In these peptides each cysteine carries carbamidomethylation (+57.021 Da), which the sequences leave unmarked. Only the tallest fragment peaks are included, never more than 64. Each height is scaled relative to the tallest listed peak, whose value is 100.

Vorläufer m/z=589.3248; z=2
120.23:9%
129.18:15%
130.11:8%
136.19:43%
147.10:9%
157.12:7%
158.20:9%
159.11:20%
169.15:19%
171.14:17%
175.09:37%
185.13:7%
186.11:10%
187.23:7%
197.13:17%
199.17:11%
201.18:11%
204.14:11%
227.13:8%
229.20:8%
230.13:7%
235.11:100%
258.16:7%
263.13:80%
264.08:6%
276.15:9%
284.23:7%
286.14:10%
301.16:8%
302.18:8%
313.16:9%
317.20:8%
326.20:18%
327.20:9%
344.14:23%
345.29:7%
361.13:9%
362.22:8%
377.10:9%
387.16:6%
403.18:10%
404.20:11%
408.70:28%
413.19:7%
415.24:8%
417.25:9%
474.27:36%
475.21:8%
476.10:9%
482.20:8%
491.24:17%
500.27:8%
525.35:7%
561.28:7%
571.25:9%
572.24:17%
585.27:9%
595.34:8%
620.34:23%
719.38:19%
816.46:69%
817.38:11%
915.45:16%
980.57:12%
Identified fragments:
* 147.10 = y1 +K
* 204.14 = y2 +G
* 317.20 = y3 +L
* 404.20 = y4 +S
* 491.24 = y5 +S
* 620.34 = y6 +E
* 719.38 = y7 +V
* 816.46 = y8 +P
* 408.70 = y8^2
* 915.45 = y9 +V
* 263.13 = b2 +YV
* 362.22 = b3 +V
* 129.18 = y1-H2O
* 186.11 = y2-H2O
* 387.16 = y4-NH3
* 474.27 = y5-NH3
* 344.14 = b3-H2O
* 235.11 = a2
* 475.21 = y5-NH3+i
* 817.38 = y8+i
Top hit: YVVPVESSLGK (confidence 0.99)
Modifications: none
Molecular formula: C54H88N12O17
Calculated mass: 1176.6390 Da
Mass error: -3.4 ppm
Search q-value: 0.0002
Protein: Apoptotic protease-activating factor 1 (APAF1, O14727)
Observed mass: 1176.635 Da
Order not fixed by the main ion series: Y1-V2

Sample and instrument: Origin (species): Homo sapiens. Sample details: run type: fraction series; strain: HCCLM3; material: cultured cells; health: hepatocellular carcinoma; medium: DMEM with 10% fetal bovine serum; extract: whole-cell lysate tryptic peptides, high-pH reversed-phase fractionated; fraction: 4. Digested with trypsin. Fragmentation by HCD; spectra measured on Q Exactive HF. Fragment masses are of low resolution, good to about 0.5 m/z.